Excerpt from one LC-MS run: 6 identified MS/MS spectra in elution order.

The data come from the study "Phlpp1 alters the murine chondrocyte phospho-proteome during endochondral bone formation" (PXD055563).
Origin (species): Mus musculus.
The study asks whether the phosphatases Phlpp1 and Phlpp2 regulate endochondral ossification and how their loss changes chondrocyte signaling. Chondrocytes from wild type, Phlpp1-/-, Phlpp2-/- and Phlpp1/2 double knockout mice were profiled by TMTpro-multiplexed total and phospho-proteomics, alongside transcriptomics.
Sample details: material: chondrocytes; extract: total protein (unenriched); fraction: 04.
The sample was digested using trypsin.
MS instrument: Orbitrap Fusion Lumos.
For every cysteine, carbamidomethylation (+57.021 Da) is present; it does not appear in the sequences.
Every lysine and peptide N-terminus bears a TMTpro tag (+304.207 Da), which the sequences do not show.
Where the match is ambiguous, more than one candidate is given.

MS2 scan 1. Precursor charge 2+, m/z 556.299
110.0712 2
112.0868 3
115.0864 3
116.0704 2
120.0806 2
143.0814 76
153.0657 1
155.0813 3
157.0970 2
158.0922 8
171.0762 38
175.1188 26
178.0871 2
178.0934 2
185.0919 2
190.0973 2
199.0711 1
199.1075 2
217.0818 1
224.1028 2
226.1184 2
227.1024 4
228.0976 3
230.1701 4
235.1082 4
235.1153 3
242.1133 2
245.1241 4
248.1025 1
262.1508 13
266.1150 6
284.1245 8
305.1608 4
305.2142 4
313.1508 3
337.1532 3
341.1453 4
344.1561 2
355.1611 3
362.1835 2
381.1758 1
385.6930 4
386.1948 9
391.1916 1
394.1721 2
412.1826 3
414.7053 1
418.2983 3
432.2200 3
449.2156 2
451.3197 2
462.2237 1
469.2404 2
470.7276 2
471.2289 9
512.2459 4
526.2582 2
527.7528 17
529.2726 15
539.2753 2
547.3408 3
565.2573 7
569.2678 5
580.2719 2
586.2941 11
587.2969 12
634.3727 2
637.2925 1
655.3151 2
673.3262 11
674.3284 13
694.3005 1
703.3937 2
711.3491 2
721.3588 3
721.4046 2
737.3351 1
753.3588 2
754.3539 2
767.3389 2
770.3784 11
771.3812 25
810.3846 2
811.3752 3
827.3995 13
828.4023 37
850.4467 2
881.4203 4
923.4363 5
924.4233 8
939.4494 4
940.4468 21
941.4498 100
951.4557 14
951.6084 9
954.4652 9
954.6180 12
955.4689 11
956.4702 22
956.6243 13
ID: LESSESR
Match probability: 90%
Matched intensity: 11%
Protein: Prelamin-A/C (Lmna, P48678)
Species: Mus musculus
Precursor neutral mass: 1110.583 Da
Order not fixed by the main ion series: none
Peak assignments: 175.1188 y1; 262.1508 y2; 158.0922 y1-NH3; 565.2573 y5; 305.2142 tag ion; 245.1241 y2-NH3; 547.3408 b2; 418.2983 b1; 112.0868 R-NH3 immonium; 721.4046 b4; 850.4467 b5; 634.3727 b3; 703.3937 b4-H2O; 694.3005 y6; 391.1916 y3

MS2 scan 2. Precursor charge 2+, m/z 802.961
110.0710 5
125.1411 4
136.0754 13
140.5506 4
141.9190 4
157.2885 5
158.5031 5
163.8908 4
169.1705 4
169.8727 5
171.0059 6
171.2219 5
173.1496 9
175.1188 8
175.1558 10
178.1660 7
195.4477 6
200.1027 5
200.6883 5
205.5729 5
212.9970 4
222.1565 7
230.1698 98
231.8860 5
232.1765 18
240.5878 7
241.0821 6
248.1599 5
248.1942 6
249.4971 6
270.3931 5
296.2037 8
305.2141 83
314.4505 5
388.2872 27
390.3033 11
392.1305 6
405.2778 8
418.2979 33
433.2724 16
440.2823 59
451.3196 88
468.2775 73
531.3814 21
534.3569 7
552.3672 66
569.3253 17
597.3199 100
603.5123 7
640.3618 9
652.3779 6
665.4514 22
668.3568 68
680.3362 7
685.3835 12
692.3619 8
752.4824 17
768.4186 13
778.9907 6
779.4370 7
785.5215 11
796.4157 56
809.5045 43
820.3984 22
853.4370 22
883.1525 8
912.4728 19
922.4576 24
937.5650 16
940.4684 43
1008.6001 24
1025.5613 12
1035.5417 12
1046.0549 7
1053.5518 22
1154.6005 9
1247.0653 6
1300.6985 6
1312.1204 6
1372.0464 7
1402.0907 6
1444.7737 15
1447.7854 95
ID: YEAQGSLTK
Match probability: 99%
Matched intensity: 59%
Protein: Zinc finger transcription factor Trps1 (Trps1, Q925H1)
Species: Mus musculus
Precursor neutral mass: 1603.907 Da
Order not fixed by the main ion series: none
Peak assignments: 597.3199 b2; 451.3196 y1; 305.2141 tag ion; 468.2775 b1; 668.3568 b3; 552.3672 y2; 440.2823 a1; 796.4157 b4; 809.5045 y5; 940.4684 b6; 1008.6001 y7; 922.4576 b6-H2O; 853.4370 b5; 1053.5518 b7; 665.4514 y3; 912.4728 a6; 569.3253 y8 2+; 752.4824 y4; 937.5650 y6; 136.0754 Y immonium; 768.4186 a4; 1035.5417 b7-H2O; 1025.5613 a7; 640.3618 a3; 1154.6005 b8; 534.3569 y2-H2O; 200.1027 AQ internal

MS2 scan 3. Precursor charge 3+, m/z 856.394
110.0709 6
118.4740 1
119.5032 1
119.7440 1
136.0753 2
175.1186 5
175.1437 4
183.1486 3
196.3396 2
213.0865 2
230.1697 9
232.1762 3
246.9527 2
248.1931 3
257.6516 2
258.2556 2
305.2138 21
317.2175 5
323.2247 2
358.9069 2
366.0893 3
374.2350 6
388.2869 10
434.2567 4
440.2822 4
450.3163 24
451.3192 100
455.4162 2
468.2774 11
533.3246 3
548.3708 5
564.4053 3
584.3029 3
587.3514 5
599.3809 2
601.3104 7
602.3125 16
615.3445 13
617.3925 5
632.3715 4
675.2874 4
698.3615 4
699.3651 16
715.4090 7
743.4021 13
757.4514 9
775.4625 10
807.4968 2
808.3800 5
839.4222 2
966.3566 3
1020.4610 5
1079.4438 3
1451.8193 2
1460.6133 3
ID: EVCDPDIGGQILMCPQCDR
Match probability: 90%
Matched intensity: 13%
Protein: Anoctamin-6 (Ano6, Q6P9J9)
Species: Mus musculus
Precursor neutral mass: 2566.160 Da
Order not fixed by the main ion series: C3-D4, P5-D6, I7-I11, M13-C14, P15-D18
Peak assignments: 305.2138 tag ion; 808.3800 b4; 1020.4610 b6; 175.1186 y1; 434.2567 b1; 675.2874 y5; 533.3246 b2; 966.3566 y7; 1079.4438 y8

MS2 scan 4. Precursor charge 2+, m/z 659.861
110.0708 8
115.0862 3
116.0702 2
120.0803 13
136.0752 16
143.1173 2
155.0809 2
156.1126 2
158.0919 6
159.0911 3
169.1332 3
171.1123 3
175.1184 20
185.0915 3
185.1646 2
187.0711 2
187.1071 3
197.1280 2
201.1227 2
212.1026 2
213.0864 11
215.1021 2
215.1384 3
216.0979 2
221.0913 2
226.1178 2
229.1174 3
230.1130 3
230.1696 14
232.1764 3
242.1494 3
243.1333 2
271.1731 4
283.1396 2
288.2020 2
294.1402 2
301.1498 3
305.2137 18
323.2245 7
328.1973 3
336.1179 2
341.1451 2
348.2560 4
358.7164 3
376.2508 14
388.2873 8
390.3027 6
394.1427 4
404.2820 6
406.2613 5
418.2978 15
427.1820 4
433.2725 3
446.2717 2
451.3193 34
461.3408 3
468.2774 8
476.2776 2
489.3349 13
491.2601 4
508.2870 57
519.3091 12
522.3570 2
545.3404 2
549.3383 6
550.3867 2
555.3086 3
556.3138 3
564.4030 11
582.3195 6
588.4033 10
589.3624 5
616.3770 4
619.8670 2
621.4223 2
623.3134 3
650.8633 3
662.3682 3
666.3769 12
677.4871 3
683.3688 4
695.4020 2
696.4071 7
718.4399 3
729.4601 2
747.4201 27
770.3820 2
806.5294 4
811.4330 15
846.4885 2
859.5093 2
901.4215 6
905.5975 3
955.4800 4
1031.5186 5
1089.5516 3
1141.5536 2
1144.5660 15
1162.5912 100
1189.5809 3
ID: IMFDYGLR
Match probability: 99%
Matched intensity: 31%
Protein: Rab GTPase-activating protein 1 (Rabgap1, A2AWA9)
Species: Mus musculus
Precursor neutral mass: 1317.707 Da
Order not fixed by the main ion series: Y5-G6
Peak assignments: 508.2870 y4; 175.1184 y1; 305.2137 tag ion; 136.0752 Y immonium; 418.2978 b1; 811.4330 b4; 120.0803 F immonium; 696.4071 b3; 158.0919 y1-NH3; 390.3027 a1; 901.4215 y7; 549.3383 b2; 1031.5186 b6; 491.2601 y4-NH3; 271.1731 y2-NH3; 394.1427 MFD internal; 328.1973 y3-NH3; 623.3134 y5; 288.2020 y2; 336.1179 DYG internal; 770.3820 y6

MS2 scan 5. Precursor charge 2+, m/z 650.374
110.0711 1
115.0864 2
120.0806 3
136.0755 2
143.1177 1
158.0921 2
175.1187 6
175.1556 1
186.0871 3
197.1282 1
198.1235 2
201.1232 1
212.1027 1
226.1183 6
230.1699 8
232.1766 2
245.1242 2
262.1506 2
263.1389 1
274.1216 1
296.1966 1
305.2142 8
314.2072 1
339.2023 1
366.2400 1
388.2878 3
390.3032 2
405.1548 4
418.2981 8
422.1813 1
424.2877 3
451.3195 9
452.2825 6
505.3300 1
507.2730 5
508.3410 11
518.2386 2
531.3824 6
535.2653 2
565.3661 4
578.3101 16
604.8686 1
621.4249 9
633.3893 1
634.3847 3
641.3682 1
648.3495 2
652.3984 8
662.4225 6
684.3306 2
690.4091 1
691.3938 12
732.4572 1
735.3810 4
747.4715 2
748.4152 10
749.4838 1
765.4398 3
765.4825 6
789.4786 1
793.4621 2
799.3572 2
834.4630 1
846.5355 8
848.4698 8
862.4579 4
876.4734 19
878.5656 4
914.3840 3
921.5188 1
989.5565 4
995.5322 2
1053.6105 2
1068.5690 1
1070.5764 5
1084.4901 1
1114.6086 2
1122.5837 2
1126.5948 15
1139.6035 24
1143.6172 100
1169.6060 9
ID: FLSILCSR
Match probability: 99%
Matched intensity: 19%
Protein: Annexin A4 (Anxa4, P97429)
Species: Mus musculus
Precursor neutral mass: 1298.733 Da
Order not fixed by the main ion series: none
Peak assignments: 305.2142 tag ion; 652.3984 b3; 848.4698 y7; 175.1187 y1; 452.2825 b1; 765.4825 b4; 405.1548 y3-NH3; 878.5656 b5; 735.3810 y6; 565.3661 b2; 120.0806 F immonium; 634.3847 b3-H2O; 424.2877 a1; 747.4715 b4-H2O; 262.1506 y2; 158.0921 y1-NH3; 535.2653 y4; 518.2386 y4-NH3; 245.1242 y2-NH3; 648.3495 y5; 422.1813 y3; 641.3682 precursor-H2O 2+

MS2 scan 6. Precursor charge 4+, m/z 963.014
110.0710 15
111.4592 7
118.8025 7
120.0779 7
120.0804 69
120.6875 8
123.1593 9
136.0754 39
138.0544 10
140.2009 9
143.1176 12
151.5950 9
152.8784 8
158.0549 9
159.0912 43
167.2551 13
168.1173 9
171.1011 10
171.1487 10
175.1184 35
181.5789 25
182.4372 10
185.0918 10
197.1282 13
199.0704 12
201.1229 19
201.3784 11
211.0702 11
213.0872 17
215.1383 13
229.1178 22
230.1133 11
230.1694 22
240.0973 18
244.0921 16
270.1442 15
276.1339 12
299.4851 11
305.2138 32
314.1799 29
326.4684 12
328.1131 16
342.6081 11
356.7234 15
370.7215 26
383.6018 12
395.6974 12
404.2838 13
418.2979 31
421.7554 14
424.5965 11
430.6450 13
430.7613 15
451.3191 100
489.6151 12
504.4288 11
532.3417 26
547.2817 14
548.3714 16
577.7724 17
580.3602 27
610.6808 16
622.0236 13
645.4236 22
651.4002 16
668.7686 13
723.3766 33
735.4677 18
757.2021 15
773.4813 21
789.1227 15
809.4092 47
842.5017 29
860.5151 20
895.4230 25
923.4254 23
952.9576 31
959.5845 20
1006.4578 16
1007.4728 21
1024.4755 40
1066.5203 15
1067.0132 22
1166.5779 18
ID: LNLQSVTEQSSLEDFLATAELAGTEFVAEK
Match probability: 90%
Matched intensity: 27%
Protein: Large subunit GTPase 1 homolog (Lsg1, Q3UM18)
Species: Mus musculus
Precursor neutral mass: 3848.027 Da
Order not fixed by the main ion series: T7-V27
Peak assignments: 451.3191 y1; 120.0804 F immonium; 305.2138 tag ion; 418.2979 b1; 842.5017 b5-H2O; 580.3602 y2; 532.3417 b2; 645.4236 b3; 773.4813 b4; 860.5151 b5; 959.5845 b6; 651.4002 y3; 230.1133 AGT internal